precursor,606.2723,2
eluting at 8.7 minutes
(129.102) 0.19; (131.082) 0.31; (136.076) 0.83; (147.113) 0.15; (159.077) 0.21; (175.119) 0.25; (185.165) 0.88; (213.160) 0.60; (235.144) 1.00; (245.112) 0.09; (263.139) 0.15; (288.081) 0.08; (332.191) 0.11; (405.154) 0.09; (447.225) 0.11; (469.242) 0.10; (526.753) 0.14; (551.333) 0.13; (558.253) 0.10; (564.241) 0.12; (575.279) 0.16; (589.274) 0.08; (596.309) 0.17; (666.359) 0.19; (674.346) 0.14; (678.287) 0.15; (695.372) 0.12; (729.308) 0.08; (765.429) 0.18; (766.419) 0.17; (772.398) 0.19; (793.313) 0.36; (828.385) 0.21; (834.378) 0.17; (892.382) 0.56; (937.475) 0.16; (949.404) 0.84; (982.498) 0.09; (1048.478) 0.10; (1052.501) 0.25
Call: YVDC[Carbamidomethyl]VQDNAK (confidence 99%)
Modified residues: carbamidomethylation on C4; Formula: C50H78N14O19S; Precursor mass error: +1.0 ppm; Bonds covered: 7 of 9; Protein: Uncharacterized protein (AWC38_SpisGene3393, A0A2B4SRU8); Residues: 1478-1487; Species: Stylophora pistillata; Measured neutral mass: 1210.530 Da
Fragment matches:
(129.102) 0.19 (y1-H2O); (131.082) 0.31 (?); (136.076) 0.83 (Y immonium); (147.113) 0.15 (y1); (159.077) 0.21 (?); (175.119) 0.25 (?); (185.165) 0.88 (?); (213.160) 0.60 (?); (235.144) 1.00 (a2); (245.112) 0.09 (?); (263.139) 0.15 (b2); (288.081) 0.08 (?); (332.191) 0.11 (y3); (405.154) 0.09 (?); (447.225) 0.11 (?); (469.242) 0.10 (?); (526.753) 0.14 (?); (551.333) 0.13 (?); (558.253) 0.10 (y5-NH3); (564.241) 0.12 (?); (575.279) 0.16 (y5); (589.274) 0.08 (?); (596.309) 0.17 (?); (666.359) 0.19 (?); (674.346) 0.14 (y6); (678.287) 0.15 (?); (695.372) 0.12 (?); (729.308) 0.08 (?); (765.429) 0.18 (?); (766.419) 0.17 (?); (772.398) 0.19 (?); (793.313) 0.36 (?); (828.385) 0.21 (?); (834.378) 0.17 (y7); (892.382) 0.56 (?); (937.475) 0.16 (?); (949.404) 0.84 (y8); (982.498) 0.09 (?); (1048.478) 0.10 (y9); (1052.501) 0.25 (?)

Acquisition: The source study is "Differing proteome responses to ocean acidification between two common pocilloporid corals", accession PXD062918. The sample is from Stylophora pistillata. The study asks how two pocilloporid corals, Stylophora pistillata and Pocillopora damicornis, adjust their proteomes to ocean acidification. Colonies were kept for about two months in seawater at control (~480 ppm), moderate (~940 ppm) or high (~2800 ppm) pCO2, and whole-body tissue was analysed by label-free quantitative proteomics with three or more replicates per species and treatment. Conditions of this sample: material: whole body tissue; treatment: seawater pCO2 ~480 ppm (control); time: 62 days; medium: seawater at 28 C; method: Q Exactive HF, label-free. The sample was digested using trypsin. Precursor fragmentation: HCD.